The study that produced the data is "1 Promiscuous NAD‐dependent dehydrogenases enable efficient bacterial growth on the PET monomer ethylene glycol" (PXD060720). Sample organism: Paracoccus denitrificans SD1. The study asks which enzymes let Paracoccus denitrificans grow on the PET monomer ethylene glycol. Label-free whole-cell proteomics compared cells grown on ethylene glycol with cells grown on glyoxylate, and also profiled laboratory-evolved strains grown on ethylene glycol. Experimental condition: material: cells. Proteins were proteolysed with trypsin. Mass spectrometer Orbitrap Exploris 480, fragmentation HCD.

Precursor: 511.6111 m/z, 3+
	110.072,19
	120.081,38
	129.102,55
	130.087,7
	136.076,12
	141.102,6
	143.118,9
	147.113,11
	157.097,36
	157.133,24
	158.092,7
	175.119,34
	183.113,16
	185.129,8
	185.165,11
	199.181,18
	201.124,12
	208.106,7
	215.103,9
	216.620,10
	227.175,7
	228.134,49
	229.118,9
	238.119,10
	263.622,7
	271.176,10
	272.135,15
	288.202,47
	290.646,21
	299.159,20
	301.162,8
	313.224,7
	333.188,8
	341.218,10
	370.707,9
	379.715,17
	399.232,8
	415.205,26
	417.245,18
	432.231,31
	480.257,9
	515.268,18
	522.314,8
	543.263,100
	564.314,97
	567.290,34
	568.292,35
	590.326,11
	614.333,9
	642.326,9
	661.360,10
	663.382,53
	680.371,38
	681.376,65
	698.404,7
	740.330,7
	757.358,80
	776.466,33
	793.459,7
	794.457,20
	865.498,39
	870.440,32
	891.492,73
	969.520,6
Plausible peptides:
1. RGSNQVDLVFEIR (99%)
PTMs: none
Calculated mass: 1531.8107 Da
Precursor error: +0.5 ppm
Matched intensity: 52%
Cleavages seen: 10 of 12
Source protein: Outer membrane protein assembly factor BamA (bamA, A1B971)
Species: Paracoccus denitrificans
Precursor neutral mass: 1531.811 Da
Residues whose order the peaks leave open: R1-S3
What each peak is:
	110.072,19 = n/a
	120.081,38 = F immonium
	129.102,55 = n/a
	130.087,7 = n/a
	136.076,12 = n/a
	141.102,6 = n/a
	143.118,9 = n/a
	147.113,11 = n/a
	157.097,36 = n/a
	157.133,24 = n/a
	158.092,7 = y1-NH3
	175.119,34 = y1
	183.113,16 = n/a
	185.129,8 = n/a
	185.165,11 = n/a
	199.181,18 = n/a
	201.124,12 = int DL-CO
	208.106,7 = b4²⁺
	215.103,9 = int VD
	216.620,10 = n/a
	227.175,7 = n/a
	228.134,49 = n/a
	229.118,9 = int DL
	238.119,10 = n/a
	263.622,7 = b5-NH3²⁺
	271.176,10 = y2-NH3
	272.135,15 = b5²⁺
	288.202,47 = y2
	290.646,21 = n/a
	299.159,20 = n/a
	301.162,8 = b3
	313.224,7 = n/a
	333.188,8 = n/a
	341.218,10 = n/a
	370.707,9 = n/a
	379.715,17 = n/a
	399.232,8 = y3-H2O
	415.205,26 = b4
	417.245,18 = y3
	432.231,31 = n/a
	480.257,9 = n/a
	515.268,18 = a5
	522.314,8 = n/a
	543.263,100 = b5
	564.314,97 = y4
	567.290,34 = n/a
	568.292,35 = n/a
	590.326,11 = n/a
	614.333,9 = a6
	642.326,9 = b6
	661.360,10 = n/a
	663.382,53 = y5
	680.371,38 = n/a
	681.376,65 = n/a
	698.404,7 = n/a
	740.330,7 = b7-NH3
	757.358,80 = b7
	776.466,33 = y6
	793.459,7 = n/a
	794.457,20 = n/a
	865.498,39 = n/a
	870.440,32 = b8
	891.492,73 = y7
	969.520,6 = n/a
Probably co-isolated: GVAILSFGTR (2+), giving b2 (157.097), b3 (228.134), y3 (333.188), b4 (341.218), y4 (480.257), y5 (567.290), y6 (680.371), y7 (793.459)